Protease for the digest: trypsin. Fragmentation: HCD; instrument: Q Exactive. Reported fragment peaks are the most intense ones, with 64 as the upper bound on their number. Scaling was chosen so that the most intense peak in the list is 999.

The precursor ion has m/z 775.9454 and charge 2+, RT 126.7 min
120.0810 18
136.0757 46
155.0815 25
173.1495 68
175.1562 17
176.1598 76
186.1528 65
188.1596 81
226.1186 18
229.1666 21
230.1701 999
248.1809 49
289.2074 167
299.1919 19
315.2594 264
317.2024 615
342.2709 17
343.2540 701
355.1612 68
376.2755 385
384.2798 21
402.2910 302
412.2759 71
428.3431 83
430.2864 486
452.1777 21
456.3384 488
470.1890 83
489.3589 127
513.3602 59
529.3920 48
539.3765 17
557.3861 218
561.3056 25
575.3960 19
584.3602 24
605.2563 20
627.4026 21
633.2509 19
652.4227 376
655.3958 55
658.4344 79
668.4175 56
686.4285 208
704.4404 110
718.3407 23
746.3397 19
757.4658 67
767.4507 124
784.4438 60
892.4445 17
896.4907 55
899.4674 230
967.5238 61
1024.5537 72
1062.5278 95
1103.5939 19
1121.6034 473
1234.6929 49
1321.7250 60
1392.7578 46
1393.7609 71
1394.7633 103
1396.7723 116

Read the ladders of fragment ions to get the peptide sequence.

With m/z 775.9454 and charge 2+, the precursor has a neutral mass of 1549.876 Da.

y series (read from the C-terminus; start 19.018, water plus a proton):
y1 376.2755: +357.2577 = K(+229.16)
y2 489.3589: +113.0834 = L/I
y3 652.4227: +163.0638 = Y
y4 767.4507: +115.0280 = D
y5 896.4907: +129.0400 = E
y6 967.5238: +71.0331 = A
y7 1024.5537: +57.0299 = G
y8 1121.6034: +97.0497 = P
y9 1234.6929: +113.0895 = L/I
Beyond the last y ion, up to the whole peptide (MH+): 316.19 = S with the terminal +229.16

b ions, from the N-terminus, starting at a proton (1.007):
b1 317.2024: +316.1951 = S with the terminal +229.16
b2 430.2864: +113.0840 = L/I
b4 584.3602: +154.0738 = a gap consistent with G + P
b5 655.3958: +71.0356 = A
b6 784.4438: +129.0480 = E
b7 899.4674: +115.0236 = D
b8 1062.5278: +163.0604 = Y
MH+ less water exceeds the last b ion by 470.35, corresponding to a gap consistent with K(+229.16) + L/I

The peptide comes out as [TMT6plex]-SLPGAEDYIK[TMT6plex], calculated mass 1549.876 Da. Note that the steps do not separate L from I.

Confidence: very high
Ions assigned:
  136.0757 Imm-Y
  155.0815 internal PG
  226.1186 internal PGA
  230.1701 intact tag
  289.2074 a1
  317.2024 b1
  355.1612 internal PGAE
  376.2755 y1
  402.2910 a2
  412.2759 b2-H2O
  430.2864 b2
  470.1890 internal PGAED
  489.3589 y2
  561.3056 y8++
  584.3602 b4
  627.4026 a5
  633.2509 internal PGAEDY
  652.4227 y3
  655.3958 b5
  767.4507 y4
  784.4438 b6
  896.4907 y5
  899.4674 b7
  967.5238 y6
  1024.5537 y7
  1062.5278 b8
  1103.5939 y8-H2O
  1121.6034 y8
  1234.6929 y9